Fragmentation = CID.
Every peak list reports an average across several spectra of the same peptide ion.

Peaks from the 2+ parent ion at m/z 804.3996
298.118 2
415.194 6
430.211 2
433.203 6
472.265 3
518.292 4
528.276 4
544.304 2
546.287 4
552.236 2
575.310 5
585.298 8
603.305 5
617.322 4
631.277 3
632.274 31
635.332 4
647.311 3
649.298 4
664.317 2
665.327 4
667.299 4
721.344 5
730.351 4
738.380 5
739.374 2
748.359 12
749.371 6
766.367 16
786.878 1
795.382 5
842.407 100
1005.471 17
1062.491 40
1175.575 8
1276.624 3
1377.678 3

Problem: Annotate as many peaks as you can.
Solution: y5 632.274, y7 842.407, y8 1005.471, y9 1062.491, y10 1175.575, y11 1276.624, y12 1377.678, b4 433.203, b5 546.287, b6 603.305, b7 766.367, b4-H2O 415.194, b5-H2O 528.276, b6-H2O 585.298, b7-H2O 748.359, a5 518.292, a6 575.310, a7 738.380, p-H2O^2 795.382, a7 iso1 739.374, b7-H2O iso1 749.371

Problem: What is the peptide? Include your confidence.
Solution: {"VMTTLGYPLPMNDR": 0.99}

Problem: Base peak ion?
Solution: mz=842.407; ion=y7; description=the last 7 residues (PLPMNDR), charge 1+